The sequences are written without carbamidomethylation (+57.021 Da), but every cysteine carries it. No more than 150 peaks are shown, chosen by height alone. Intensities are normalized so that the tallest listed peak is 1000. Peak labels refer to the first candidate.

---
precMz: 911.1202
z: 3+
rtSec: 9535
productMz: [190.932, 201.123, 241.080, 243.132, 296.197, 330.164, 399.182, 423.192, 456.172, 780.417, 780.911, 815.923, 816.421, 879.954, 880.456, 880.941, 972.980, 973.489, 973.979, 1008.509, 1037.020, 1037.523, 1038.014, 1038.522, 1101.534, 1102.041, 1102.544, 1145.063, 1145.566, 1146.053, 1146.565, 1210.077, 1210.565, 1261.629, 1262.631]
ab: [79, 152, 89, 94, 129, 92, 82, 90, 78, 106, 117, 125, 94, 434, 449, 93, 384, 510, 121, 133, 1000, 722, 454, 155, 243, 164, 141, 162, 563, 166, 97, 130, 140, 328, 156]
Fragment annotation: 1037.02 (y21(2+)) | 1037.52 (y21(2+) M+1) | 973.49 (y19(2+) M+1) | 880.46 (y17(2+) M+1) | 879.95 (y17(2+)) | 972.98 (y19(2+)) | 1101.53 (y22(2+)) | 1102.04 (y22(2+) M+1) | 1145.06 (y23(2+)) | 201.12 (b2) | 1102.54 (y22(2+) M+2) | 1008.51 (y20(2+)) | 296.20 (b3-H2O) | 815.92 (y15(2+)) | 780.91 (y14(2+) M+1) | 780.42 (y14(2+)) | 243.13 (internal LE) | 816.42 (y15(2+) M+1) | 330.16 (internal SLE)
Matches:
* LSLESEGAGEGAAAAPELSALEEAFRR, 90%
Formula: C116H187N33O43 | Calculated mass: 2730.3461 Da | Precursor error: -2.7 ppm | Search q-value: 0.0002 | Measured neutral mass: 2730.339 Da | Order taken from the database: L1-S2, L3-E4, G9-E10, G11-A12, A14-R27

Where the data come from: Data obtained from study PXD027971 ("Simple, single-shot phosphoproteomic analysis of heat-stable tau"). The study's record names Macaca mulatta and Rattus norvegicus. The sample: material: dorsolateral prefrontal cortex; time: 7 years of age; age group: young; extract: heat-stable fraction, total lysate (unenriched). Digested with trypsin. The instrument in this experiment was Q Exactive.